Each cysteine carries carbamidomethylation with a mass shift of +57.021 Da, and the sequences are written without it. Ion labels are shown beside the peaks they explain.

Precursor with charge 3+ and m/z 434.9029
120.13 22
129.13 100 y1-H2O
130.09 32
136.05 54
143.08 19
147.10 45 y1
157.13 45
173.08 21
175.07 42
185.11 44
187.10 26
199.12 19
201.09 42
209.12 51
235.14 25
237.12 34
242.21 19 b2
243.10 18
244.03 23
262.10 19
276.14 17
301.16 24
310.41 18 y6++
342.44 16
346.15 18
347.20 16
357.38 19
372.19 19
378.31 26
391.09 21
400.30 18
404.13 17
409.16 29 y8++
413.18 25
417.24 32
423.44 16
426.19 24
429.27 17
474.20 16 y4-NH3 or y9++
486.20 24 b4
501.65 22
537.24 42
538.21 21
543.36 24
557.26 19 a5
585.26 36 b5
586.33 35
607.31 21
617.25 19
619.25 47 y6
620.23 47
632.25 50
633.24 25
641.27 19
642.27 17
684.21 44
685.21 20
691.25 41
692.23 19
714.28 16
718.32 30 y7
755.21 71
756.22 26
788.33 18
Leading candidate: KLDEVVGANETK
Probability correct: 95%
Modified residues: none
Molecular formula: C55H95N15O21
Share of listed intensity explained: 21%
Source protein: Thioredoxin (A0A913WZC5)
Residues: 88-99
Taxon: Exaiptasia diaphana
Precursor neutral mass: 1301.687 Da
Stretches of unproven order: K1-L2, D3-E4, G7-T11

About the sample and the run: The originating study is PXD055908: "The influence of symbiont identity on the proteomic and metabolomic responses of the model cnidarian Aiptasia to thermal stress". Species sampled: Exaiptasia diaphana. Sample details: material: host tissue fraction (symbionts removed). The sample was digested using trypsin. The peptide ions were fragmented by HCD; the mass spectrometer was Orbitrap Fusion Lumos. Fragments were measured at unit resolution, so match them within 0.5 m/z.